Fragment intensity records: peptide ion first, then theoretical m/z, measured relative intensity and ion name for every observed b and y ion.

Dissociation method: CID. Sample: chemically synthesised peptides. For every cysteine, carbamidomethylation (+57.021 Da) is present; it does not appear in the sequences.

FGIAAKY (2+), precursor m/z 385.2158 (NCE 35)
182.081; 0.15 = y1
205.097; 0.34 = b2
283.171; 0.18 = y5++
294.679; 0.01 = b6++
310.176; 0.09 = y2
311.682; 0.01 = y6++
318.181; 0.30 = b3
389.218; 0.05 = b4
452.250; 1.00 = y4
460.255; 0.10 = b5
565.334; 0.49 = y5
588.350; 0.14 = b6
622.356; 0.29 = y6

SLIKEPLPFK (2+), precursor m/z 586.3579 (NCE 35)
201.123; 0.19 = b2
286.176; 0.02 = b5++
294.181; 0.09 = y2
314.207; 0.10 = b3
391.234; 0.82 = y3
429.758; 0.23 = y7++
439.771; 0.04 = b8++
442.302; 0.07 = b4
486.300; 0.87 = y8++
504.318; 0.06 = y4
513.305; 0.01 = b9++
542.842; 0.15 = y9++
571.345; 0.46 = b5
601.371; 0.86 = y5
668.398; 0.04 = b6
730.413; 0.73 = y6
781.482; 0.58 = b7
858.508; 1.00 = y7
878.535; 0.04 = b8
971.592; 0.46 = y8
1025.603; 0.18 = b9

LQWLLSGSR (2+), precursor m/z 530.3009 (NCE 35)
242.150; 0.30 = b2
262.151; 0.02 = y2
319.172; 0.11 = y3
406.204; 0.21 = y4
409.730; 0.02 = y7++
428.229; 0.14 = b3
473.759; 0.04 = y8++
519.289; 0.21 = y5
541.313; 0.07 = b4
632.373; 0.18 = y6
654.397; 0.12 = b5
741.429; 0.06 = b6
798.451; 0.01 = b7
818.452; 1.00 = y7
885.483; 0.01 = b8

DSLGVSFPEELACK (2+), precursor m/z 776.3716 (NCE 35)
307.143; 0.04 = y2
316.150; 0.01 = b3
373.172; 0.09 = b4
378.181; 0.05 = y3
472.240; 0.21 = b5
491.265; 0.04 = y4
559.272; 0.09 = b6
590.289; 0.04 = y10++
618.800; 0.04 = y11++
620.307; 0.03 = y5
675.342; 0.16 = y12++
706.341; 0.16 = b7
718.858; 0.02 = y13++
749.350; 0.02 = y6
846.403; 0.79 = y7
993.471; 0.39 = y8
1061.479; 0.02 = b10
1080.503; 1.00 = y9
1174.563; 0.04 = b11
1179.571; 0.07 = y10
1236.593; 0.12 = y11
1245.600; 0.03 = b12
1405.630; 0.02 = b13

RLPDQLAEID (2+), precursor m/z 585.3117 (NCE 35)
247.129; 0.06 = y2
376.171; 0.02 = y3
397.730; 0.01 = b7++
447.209; 0.02 = y4
462.251; 0.22 = b8++
482.272; 0.01 = b4
518.793; 1.00 = b9++
610.331; 0.01 = b5
723.415; 0.05 = b6
794.452; 0.08 = b7
900.431; 0.02 = y8
923.495; 0.35 = b8

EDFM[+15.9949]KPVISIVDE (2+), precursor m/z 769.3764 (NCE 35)
245.077; 0.04 = b2
263.087; 0.24 = y2
362.156; 0.34 = y3
392.145; 0.02 = b3
475.240; 0.11 = y4
488.744; 0.02 = b8++
500.290; 0.02 = y9++
532.260; 0.08 = b9++
539.181; 0.11 = b4
562.272; 0.51 = y5
573.807; 0.08 = y10++
588.802; 0.37 = b10++
638.336; 0.57 = b11++
647.342; 0.19 = y11++
667.276; 0.10 = b5
675.356; 0.20 = y6
695.850; 0.76 = b12++
704.855; 0.03 = y12++
863.397; 0.23 = b7
871.477; 0.30 = y8
976.481; 1.00 = b8
999.572; 0.18 = y9
1063.513; 0.22 = b9
1146.608; 0.05 = y10
1176.597; 0.59 = b10
1275.665; 0.40 = b11
1293.676; 0.02 = y11
1390.692; 0.02 = b12